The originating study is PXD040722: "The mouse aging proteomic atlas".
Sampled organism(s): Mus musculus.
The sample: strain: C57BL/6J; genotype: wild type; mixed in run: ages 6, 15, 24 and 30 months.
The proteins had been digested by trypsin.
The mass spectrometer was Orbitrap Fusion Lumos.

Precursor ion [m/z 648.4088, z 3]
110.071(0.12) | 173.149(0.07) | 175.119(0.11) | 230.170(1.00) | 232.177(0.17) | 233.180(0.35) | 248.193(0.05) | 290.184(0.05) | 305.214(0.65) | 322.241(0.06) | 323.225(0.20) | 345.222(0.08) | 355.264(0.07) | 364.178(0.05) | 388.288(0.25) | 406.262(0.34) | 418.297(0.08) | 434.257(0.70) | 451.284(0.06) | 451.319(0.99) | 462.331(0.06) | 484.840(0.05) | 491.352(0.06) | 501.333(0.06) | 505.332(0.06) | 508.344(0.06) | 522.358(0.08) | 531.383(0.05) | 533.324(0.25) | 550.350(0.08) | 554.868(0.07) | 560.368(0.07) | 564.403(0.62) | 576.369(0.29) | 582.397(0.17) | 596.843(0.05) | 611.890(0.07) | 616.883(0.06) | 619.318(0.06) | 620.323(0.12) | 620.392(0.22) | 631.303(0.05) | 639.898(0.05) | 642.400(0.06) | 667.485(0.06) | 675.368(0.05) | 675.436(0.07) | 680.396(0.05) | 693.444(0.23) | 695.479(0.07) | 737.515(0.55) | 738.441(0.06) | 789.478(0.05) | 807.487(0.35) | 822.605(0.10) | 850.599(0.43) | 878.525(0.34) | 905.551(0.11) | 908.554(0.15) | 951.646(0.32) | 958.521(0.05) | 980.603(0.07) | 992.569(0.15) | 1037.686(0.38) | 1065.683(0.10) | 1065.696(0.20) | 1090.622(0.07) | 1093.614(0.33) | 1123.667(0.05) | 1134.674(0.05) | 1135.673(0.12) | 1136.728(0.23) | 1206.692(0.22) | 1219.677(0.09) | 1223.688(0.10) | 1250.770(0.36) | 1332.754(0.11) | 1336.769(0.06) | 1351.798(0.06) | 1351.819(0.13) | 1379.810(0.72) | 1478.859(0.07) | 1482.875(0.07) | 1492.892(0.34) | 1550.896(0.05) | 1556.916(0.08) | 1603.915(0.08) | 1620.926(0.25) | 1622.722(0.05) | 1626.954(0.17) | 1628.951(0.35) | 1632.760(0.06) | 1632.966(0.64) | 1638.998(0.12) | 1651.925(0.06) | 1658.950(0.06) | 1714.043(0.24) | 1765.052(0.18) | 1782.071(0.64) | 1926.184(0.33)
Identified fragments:
y1	451.319
y2	564.403
y3	693.444
y4	807.487
y5	878.525
y6	992.569
y7	1093.614
y8	1206.692
b1	737.515
b2	850.599
b3	951.646
b4	1065.696
b5	1136.728
b6	1250.770
b7	1379.810
b8	1492.892
y3-H2O	675.436
y4-H2O	789.478
b6-H2O^2	616.883
b8-NH3^2	738.441
a2	822.605
a7	1351.819
p-H2O^3	642.400
intact tag	305.214
Peptide matches:
- [TMTpro]-K[TMTpro]ITNANELK[TMTpro], secure, 99%
Modifications: a TMTpro tag on the N-terminus, a TMTpro tag on K1 and a TMTpro tag on K9
Molecular formula: C68[13C]21H154N16[15N]6O24
Monoisotopic mass: 1942.2033 Da
Matched intensity: 41%
Protein: Unconventional myosin-IXb (Myo9b, Q9QY06)
Residues: 1463-1471
Taxon: Mus musculus
Residues the ladder does not order: none